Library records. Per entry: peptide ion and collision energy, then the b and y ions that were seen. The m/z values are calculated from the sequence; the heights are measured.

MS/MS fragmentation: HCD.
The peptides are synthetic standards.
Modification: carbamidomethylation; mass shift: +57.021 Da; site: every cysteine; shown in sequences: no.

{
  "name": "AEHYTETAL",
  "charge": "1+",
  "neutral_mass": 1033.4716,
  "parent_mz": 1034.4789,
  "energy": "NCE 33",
  "masses": [338.146, 501.209, 602.257, 731.299, 832.347, 834.399, 903.384],
  "heights": [100.0, 39.9, 22.8, 23.2, 17.5, 11.6, 11.3],
  "ion": ["b3", "b4", "b5", "b6", "b7", "y7", "b8"]
}

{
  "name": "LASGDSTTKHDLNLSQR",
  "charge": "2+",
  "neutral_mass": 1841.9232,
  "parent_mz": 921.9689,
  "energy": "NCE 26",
  "masses": [175.119, 185.128, 390.210, 700.368, 730.421, 786.392, 829.908, 845.448, 865.427, 982.506, 1110.601, 1113.517, 1226.601],
  "heights": [6.2, 15.1, 16.6, 64.5, 38.4, 23.3, 65.0, 42.9, 34.2, 100.0, 22.4, 24.1, 13.7],
  "ion": ["y1", "b2", "y3", "y12++", "y6", "y14++", "y15++", "y7", "y16++", "y8", "y9", "b11", "b12"]
}

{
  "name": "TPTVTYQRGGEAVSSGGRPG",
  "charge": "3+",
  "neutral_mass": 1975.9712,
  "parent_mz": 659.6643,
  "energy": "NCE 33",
  "masses": [173.092, 199.108, 300.155, 399.224, 443.236, 530.268, 593.800, 595.794, 617.300, 657.829, 716.369, 739.361, 767.878, 787.406, 789.885, 839.419, 889.943, 938.469, 1030.491],
  "heights": [14.9, 23.4, 6.6, 4.7, 7.1, 13.1, 4.7, 2.6, 32.0, 8.4, 4.7, 30.9, 4.8, 5.7, 100.0, 49.3, 84.2, 9.2, 7.2],
  "ion": ["y2", "b2", "b3", "b4", "y5", "y6", "y13++", "b11++", "y7", "y14++", "y8", "y15++", "b15++", "y9", "y16++", "y17++", "y18++", "y19++", "y12"]
}

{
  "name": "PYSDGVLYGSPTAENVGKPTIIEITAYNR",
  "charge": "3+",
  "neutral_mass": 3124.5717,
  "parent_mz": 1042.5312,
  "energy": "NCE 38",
  "masses": [175.119, 261.123, 289.162, 348.155, 452.225, 463.182, 520.204, 523.262, 619.272, 624.310, 732.356, 737.394, 866.437, 895.420, 979.521, 995.534, 1039.473, 1044.060, 1087.576, 1092.605, 1116.087, 1193.652, 1197.619, 1290.705, 1418.800, 1475.822, 1574.890, 1688.933, 1817.976, 1889.013],
  "heights": [12.1, 28.0, 4.1, 18.8, 6.5, 23.3, 16.2, 10.2, 16.7, 15.5, 7.3, 20.3, 17.3, 2.6, 19.6, 1.8, 2.7, 3.5, 1.5, 8.3, 2.8, 6.9, 1.5, 100.0, 7.2, 28.4, 5.5, 6.3, 1.9, 2.2],
  "ion": ["y1", "b2", "y2", "b3", "y3", "b4", "b5", "y4", "b6", "y5", "b7", "y6", "y7", "b8", "y8", "y18++", "b10", "y19++", "y20++", "y9", "y21++", "y10", "y22++", "y11", "y12", "y13", "y14", "y15", "y16", "y17"]
}

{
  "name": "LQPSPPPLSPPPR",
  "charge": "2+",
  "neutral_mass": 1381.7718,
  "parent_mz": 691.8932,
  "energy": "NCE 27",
  "masses": [175.119, 242.150, 339.203, 382.227, 426.235, 430.753, 466.277, 479.279, 522.795, 523.287, 553.309, 571.322, 635.351, 763.446, 860.499, 917.509, 957.552, 1044.584, 1141.636],
  "heights": [0.2, 21.0, 0.7, 1.3, 1.8, 5.7, 5.0, 100.0, 3.8, 0.4, 1.2, 39.0, 0.4, 3.4, 7.0, 0.9, 18.1, 2.2, 46.1],
  "ion": ["y1", "b2", "b3", "y7++", "b4", "y8++", "y4", "y9++", "y10++", "b5", "y5", "y11++", "y12++", "y7", "y8", "b9", "y9", "y10", "y11"]
}

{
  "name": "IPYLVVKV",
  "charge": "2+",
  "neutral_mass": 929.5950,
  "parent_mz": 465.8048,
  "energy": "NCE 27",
  "masses": [118.086, 211.144, 246.181, 345.250, 360.736, 374.207, 407.265, 409.263, 444.318, 487.292, 557.402, 586.360, 685.428, 720.465, 813.523, 817.518],
  "heights": [3.3, 7.4, 10.0, 6.7, 1.3, 11.4, 0.2, 100.0, 8.3, 2.2, 15.0, 4.9, 4.2, 20.0, 0.9, 31.2],
  "ion": ["y1", "b2", "y2", "y3", "y6++", "b3", "b7++", "y7++", "y4", "b4", "y5", "b5", "b6", "y6", "b7", "y7"]
}

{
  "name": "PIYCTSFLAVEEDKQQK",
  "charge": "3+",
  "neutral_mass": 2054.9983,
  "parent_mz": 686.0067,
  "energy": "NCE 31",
  "masses": [147.113, 211.144, 275.171, 374.207, 403.230, 452.722, 502.256, 534.238, 537.775, 594.317, 635.286, 646.352, 667.851, 722.318, 761.891, 775.394, 841.906, 869.386, 904.437, 923.438, 955.454, 1003.505, 1053.507, 1074.543, 1187.627],
  "heights": [62.5, 68.9, 9.9, 14.5, 8.9, 8.8, 13.5, 15.6, 18.2, 8.6, 8.4, 12.1, 9.6, 15.2, 25.4, 31.5, 32.4, 34.6, 65.9, 100.0, 19.3, 47.6, 15.2, 52.8, 13.9],
  "ion": ["y1", "b2", "y2", "b3", "y3", "y7++", "y8++", "b4", "y9++", "y10++", "b5", "y5", "y11++", "b6", "y13++", "y6", "y14++", "b7", "y7", "y15++", "b16++", "y8", "b9", "y9", "y10"]
}

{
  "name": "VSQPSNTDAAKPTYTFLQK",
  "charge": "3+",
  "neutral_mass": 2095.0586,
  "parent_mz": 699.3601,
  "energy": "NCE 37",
  "masses": [147.113, 187.108, 275.171, 388.255, 499.271, 535.324, 563.319, 634.356, 636.372, 799.435, 842.931, 891.457, 900.483, 997.535, 1125.630, 1196.667, 1267.704, 1382.731],
  "heights": [48.1, 27.6, 36.3, 27.6, 14.1, 25.3, 5.2, 7.1, 23.4, 22.3, 12.2, 22.1, 10.9, 100.0, 21.5, 10.6, 12.7, 8.7],
  "ion": ["y1", "b2", "y2", "y3", "y8++", "y4", "y9++", "y11++", "y5", "y6", "y15++", "y16++", "y7", "y8", "y9", "y10", "y11", "y12"]
}

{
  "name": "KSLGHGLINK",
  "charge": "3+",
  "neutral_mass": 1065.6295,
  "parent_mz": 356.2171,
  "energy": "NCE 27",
  "masses": [147.113, 244.166, 261.156, 262.153, 290.664, 341.206, 347.206, 369.716, 374.240, 386.240, 403.748, 426.259, 460.769, 469.775, 487.324, 544.345, 580.320, 681.404, 693.404, 738.426, 806.488],
  "heights": [31.4, 2.6, 22.0, 13.3, 9.2, 17.8, 14.0, 21.8, 14.7, 6.1, 4.2, 17.8, 13.5, 100.0, 7.3, 41.4, 3.5, 6.0, 10.0, 24.9, 3.1],
  "ion": ["y1", "y4++", "y2", "b5++", "b6++", "y6++", "b7++", "y7++", "y3", "b4", "b8++", "y8++", "b9++", "y9++", "y4", "y5", "b6", "y6", "b7", "y7", "b8"]
}